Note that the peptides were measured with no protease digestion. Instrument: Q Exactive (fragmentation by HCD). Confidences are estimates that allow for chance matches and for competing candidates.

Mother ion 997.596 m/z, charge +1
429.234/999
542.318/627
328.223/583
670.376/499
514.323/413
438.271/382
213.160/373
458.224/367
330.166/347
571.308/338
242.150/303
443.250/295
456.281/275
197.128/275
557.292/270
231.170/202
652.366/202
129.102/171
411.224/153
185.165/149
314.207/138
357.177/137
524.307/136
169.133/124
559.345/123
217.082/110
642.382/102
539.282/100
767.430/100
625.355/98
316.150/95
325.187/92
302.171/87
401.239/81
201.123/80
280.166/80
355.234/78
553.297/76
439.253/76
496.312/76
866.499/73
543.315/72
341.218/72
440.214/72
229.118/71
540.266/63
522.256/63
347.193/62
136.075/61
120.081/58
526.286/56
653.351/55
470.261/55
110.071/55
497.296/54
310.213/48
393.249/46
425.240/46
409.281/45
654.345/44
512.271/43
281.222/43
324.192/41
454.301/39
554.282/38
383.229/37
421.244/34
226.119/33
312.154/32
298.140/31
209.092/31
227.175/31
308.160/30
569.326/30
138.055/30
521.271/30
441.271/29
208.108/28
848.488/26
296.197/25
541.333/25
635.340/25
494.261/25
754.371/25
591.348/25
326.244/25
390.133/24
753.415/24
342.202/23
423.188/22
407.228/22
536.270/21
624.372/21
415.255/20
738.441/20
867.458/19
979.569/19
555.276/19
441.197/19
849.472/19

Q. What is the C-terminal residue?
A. Leucine or isoleucine, L/I.

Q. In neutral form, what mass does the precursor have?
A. Taking the proton mass 1.00728 off the m/z and then multiplying by 1 gives 996.589 Da.

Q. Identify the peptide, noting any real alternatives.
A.
1. LVTDIQPVL, 0.99

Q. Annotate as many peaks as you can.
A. {"b4+": 429.234, "b5+": 542.318, "y3+": 328.223, "b6+": 670.376, "a5+": 514.323, "y4-H2O+": 438.271, "b2+": 213.160, "int. TDIQ": 458.224, "int. TDI": 330.166, "int. IQ": 242.150, "y4+": 456.281, "int. PV": 197.128, "y2+": 231.170, "b6-H2O+": 652.366, "b4-H2O+": 411.224, "a2+": 185.165, "b3+": 314.207, "int. DIQ": 357.177, "b5-H2O+": 524.307, "int. PV-CO": 169.133, "int. TD": 217.082, "a6+": 642.382, "b7+": 767.430, "int. VTD": 316.150, "int. QPV": 325.187, "a4+": 401.239, "int. VT": 201.123, "y4-NH3+": 439.253, "b8+": 866.499, "int. DI": 229.118, "b6-NH3+": 653.351, "y3-H2O+": 310.213, "int. QP": 226.119, "int. TDI-H2O": 312.154, "int. VTD-H2O": 298.140, "b8-H2O+": 848.488, "b8-NH3+": 849.472}

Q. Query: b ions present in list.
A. b2, b3, b4, b5, b6, b7 and b8.

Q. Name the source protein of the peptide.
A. Structural maintenance of chromosomes flexible hinge domain-containing protein 1 (SMCHD1, A6NHR9), residues 857 to 865.

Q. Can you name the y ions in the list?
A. y2, y3 and y4.

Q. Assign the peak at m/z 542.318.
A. m/z 542.318 is assigned as b5+, that is, the first 5 residues (LVTDI), charge 1+.